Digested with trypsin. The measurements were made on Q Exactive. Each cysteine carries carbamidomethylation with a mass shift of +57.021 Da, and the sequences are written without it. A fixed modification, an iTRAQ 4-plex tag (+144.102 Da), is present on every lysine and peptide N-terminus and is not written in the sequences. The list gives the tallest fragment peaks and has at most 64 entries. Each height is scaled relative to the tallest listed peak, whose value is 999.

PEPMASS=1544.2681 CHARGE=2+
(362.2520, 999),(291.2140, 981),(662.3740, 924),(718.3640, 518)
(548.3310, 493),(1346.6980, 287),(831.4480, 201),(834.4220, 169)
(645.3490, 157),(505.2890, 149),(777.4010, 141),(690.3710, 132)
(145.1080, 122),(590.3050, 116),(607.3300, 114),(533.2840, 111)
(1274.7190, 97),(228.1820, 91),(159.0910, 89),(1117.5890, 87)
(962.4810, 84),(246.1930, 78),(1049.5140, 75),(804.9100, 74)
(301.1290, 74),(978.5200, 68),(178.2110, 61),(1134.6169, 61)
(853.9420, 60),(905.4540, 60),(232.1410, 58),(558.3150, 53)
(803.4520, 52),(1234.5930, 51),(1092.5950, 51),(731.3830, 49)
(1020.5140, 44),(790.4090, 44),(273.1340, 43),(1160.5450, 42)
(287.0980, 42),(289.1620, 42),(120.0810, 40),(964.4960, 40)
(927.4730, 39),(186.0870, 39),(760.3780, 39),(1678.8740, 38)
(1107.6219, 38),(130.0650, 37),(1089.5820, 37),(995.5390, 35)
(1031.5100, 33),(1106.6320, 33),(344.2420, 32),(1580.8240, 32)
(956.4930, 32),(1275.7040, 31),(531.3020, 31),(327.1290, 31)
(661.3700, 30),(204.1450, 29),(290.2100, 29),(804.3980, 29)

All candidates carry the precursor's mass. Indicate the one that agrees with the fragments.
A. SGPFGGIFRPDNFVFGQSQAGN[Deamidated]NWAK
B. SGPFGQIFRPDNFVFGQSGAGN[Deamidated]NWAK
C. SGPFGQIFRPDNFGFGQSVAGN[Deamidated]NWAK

The peptide is SGPFGQIFRPDNFVFGQSGAGN[Deamidated]NWAK (B).

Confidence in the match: almost certain, 98%
Peak identities: 291.2140 (y(1)) | 362.2520 (y(2)) | 548.3310 (y(3)) | 662.3740 (y(4)) | 777.4010 (y(5)) | 834.4220 (y(6)) | 905.4540 (y(7)) | 962.4810 (y(8)) | 1049.5140 (y(9)) | 1234.5930 (y(11)) | 232.1410 (b(1)) | 289.1620 (b(2)) | 533.2840 (b(4)) | 590.3050 (b(5)) | 718.3640 (b(6)) | 831.4480 (b(7)) | 978.5200 (b(8)) | 1134.6169 (b(9)) | 1346.6980 (b(11)) | 853.9420 (b(14)(2+)) | 927.4730 (b(15)(2+)) | 344.2420 (y(2)-H2O) | 531.3020 (y(3)-NH3) | 645.3490 (y(4)-NH3) | 760.3780 (y(5)-NH3) | 1031.5100 (y(9)-H2O) | 1160.5450 (y(10)-NH3) | 1117.5890 (b(9)-NH3) | 204.1450 (a(1)) | 505.2890 (a(4)) | 690.3710 (a(6)) | 803.4520 (a(7)) | 186.0870 (internal GQ) | 273.1340 (internal NW-CO) | 287.0980 (internal GN[Deamidated]N) | 301.1290 (internal NW) | 327.1290 (internal PDN) | 120.0810 (immonium F) | 159.0910 (immonium W) | 145.1080 (intact tag)